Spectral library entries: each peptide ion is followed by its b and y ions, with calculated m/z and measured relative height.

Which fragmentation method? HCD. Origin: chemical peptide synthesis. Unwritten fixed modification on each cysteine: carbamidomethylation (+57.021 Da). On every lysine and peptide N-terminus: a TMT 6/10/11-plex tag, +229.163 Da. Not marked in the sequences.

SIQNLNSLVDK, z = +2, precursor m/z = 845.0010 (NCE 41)
- (317.202,99) (b1+)
- (376.276,100) (y1+)
- (430.286,46) (b2+)
- (491.303,30) (y2+)
- (558.345,54) (b3+)
- (590.371,20) (y3+)
- (672.388,56) (b4+)
- (703.455,10) (y4+)
- (785.472,19) (b5+)
- (790.487,11) (y5+)
- (899.515,19) (b6+)
- (904.530,10) (y6+)
- (986.547,14) (b7+)
- (1017.614,4) (y7+)
- (1099.631,5) (b8+)
- (1131.657,3) (y8+)
- (1198.699,2) (b9+)
- (1259.716,1) (y9+)
- (1313.726,3) (b10+)

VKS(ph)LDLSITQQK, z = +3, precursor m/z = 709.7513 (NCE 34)
- (316.700,3) (y3++)
- (329.239,20) (b1+)
- (343.752,23) (b2++)
- (367.224,5) (y4++)
- (376.276,100) (y1+)
- (504.334,74) (y2+)
- (541.307,62) (b5++)
- (597.849,17) (b6++)
- (632.393,73) (y3+)
- (641.365,6) (b7++)
- (686.497,4) (b2+)
- (733.441,98) (y4+)
- (846.525,23) (y5+)
- (933.557,28) (y6+)
- (1046.641,24) (y7+)
- (1161.668,7) (y8+)
- (1274.752,5) (y9+)

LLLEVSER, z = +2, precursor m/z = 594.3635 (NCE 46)
- (175.119,100) (y1+)
- (304.162,10) (y2+)
- (343.254,79) (b1+)
- (391.194,12) (y3+)
- (456.338,85) (b2+)
- (490.262,34) (y4+)
- (569.422,58) (b3+)
- (619.305,8) (y5+)
- (698.465,68) (b4+)
- (732.389,11) (y6+)
- (797.533,7) (b5+)
- (845.473,14) (y7+)
- (884.565,3) (b6+)

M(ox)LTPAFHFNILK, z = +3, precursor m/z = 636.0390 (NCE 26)
- (376.276,33) (y1+)
- (377.206,1) (b1+)
- (432.281,2) (y5++)
- (489.360,86) (y2+)
- (490.290,16) (b2+)
- (500.811,39) (y6++)
- (522.281,100) (b7++)
- (574.345,7) (y7++)
- (591.337,12) (b3+)
- (595.815,57) (b8++)
- (602.444,27) (y3+)
- (652.837,71) (b9++)
- (658.390,6) (y9++)
- (709.379,74) (b10++)
- (716.487,83) (y4+)
- (759.427,16) (b5+)
- (765.456,3) (y11++)
- (765.921,20) (b11++)
- (863.555,67) (y5+)
- (906.496,51) (b6+)
- (1000.614,4) (y6+)
- (1043.555,5) (b7+)

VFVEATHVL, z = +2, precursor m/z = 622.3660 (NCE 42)
- (132.102,2) (y1+)
- (231.170,8) (y2+)
- (329.239,51) (b1+)
- (368.229,6) (y3+)
- (469.277,1) (y4+)
- (476.307,60) (b2+)
- (507.285,4) (b7++)
- (575.375,55) (b3+)
- (704.418,100) (b4+)
- (775.455,80) (b5+)
- (876.503,52) (b6+)

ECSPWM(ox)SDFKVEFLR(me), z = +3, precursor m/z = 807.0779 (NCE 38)
- (189.135,56) (y1+)
- (302.219,6) (y2+)
- (359.213,30) (b1+)
- (449.287,20) (y3+)
- (517.832,6) (y6++)
- (519.243,24) (b2+)
- (591.366,100) (y7++)
- (606.275,54) (b3+)
- (648.879,15) (y8++)
- (677.398,10) (y5+)
- (692.395,9) (y9++)
- (889.408,22) (b5+)
- (907.479,5) (y12++)
- (950.995,5) (y13++)
- (985.973,6) (b12++)
- (1059.507,3) (b13++)
- (1116.049,4) (b14++)
- (1181.724,4) (y7+)
- (1238.502,4) (b8+)
- (1296.751,3) (y8+)
- (1383.783,6) (y9+)

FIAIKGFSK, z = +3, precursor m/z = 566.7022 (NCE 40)
- (376.276,50) (y1+)
- (377.239,100) (b1+)
- (463.308,53) (y2+)
- (490.323,60) (b2+)
- (512.831,32) (y5++)
- (516.354,21) (b5++)
- (544.865,11) (b6++)
- (561.360,86) (b3+)
- (569.373,31) (y6++)
- (604.892,72) (y7++)
- (610.376,31) (y3+)
- (618.399,14) (b7++)
- (661.434,55) (y8++)
- (667.398,100) (y4+)
- (674.444,37) (b4+)
- (1024.656,17) (y5+)
- (1137.740,8) (y6+)
- (1208.777,8) (y7+)
- (1321.861,3) (y8+)

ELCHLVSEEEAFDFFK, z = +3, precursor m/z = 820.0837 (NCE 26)
- (376.276,42) (y1+)
- (385.197,43) (b4++)
- (441.739,54) (b5++)
- (472.297,2) (b2+)
- (491.273,42) (b6++)
- (523.344,45) (y2+)
- (534.789,17) (b7++)
- (599.310,16) (b8++)
- (632.328,7) (b3+)
- (663.832,49) (b9++)
- (670.413,42) (y3+)
- (728.353,74) (b10++)
- (763.872,100) (b11++)
- (769.386,15) (b4+)
- (785.440,66) (y4+)
- (837.406,19) (b12++)
- (882.471,13) (b5+)
- (894.919,45) (b13++)
- (932.508,53) (y5+)
- (968.453,14) (b14++)
- (981.539,17) (b6+)
- (1003.545,29) (y6+)
- (1041.988,5) (b15++)
- (1068.571,3) (b7+)
- (1132.588,16) (y7+)
- (1197.614,2) (b8+)
- (1261.630,9) (y8+)
- (1390.673,4) (y9+)
- (1477.705,17) (y10+)
- (1526.736,2) (b11+)
- (1576.773,5) (y11+)